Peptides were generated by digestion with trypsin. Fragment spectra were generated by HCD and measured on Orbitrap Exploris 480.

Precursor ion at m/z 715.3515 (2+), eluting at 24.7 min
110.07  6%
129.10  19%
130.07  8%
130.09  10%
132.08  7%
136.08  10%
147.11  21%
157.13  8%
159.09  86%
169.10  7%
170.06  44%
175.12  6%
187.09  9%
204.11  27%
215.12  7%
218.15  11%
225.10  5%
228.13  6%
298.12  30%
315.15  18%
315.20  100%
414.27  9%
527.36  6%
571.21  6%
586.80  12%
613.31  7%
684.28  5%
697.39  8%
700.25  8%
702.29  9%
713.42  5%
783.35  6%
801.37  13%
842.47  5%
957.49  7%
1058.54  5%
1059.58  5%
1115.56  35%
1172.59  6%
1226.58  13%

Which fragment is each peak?
129.10: y1-H2O, 130.09: y1-NH3, 147.11: y1, 159.09: W immonium, 169.10: internal PA, 218.15: y2, 298.12: b2-NH3, 315.15: b2, 315.20: y3, 414.27: y4, 527.36: y5, 571.21: b5-NH3, 613.31: y12-H2O++, 700.25: b6-NH3, 713.42: y7, 842.47: y8, 957.49: y9, 1058.54: y10, 1115.56: y11, 1226.58: y12-NH3

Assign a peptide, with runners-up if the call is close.
WQGTDEADLVPAK, firm, 99%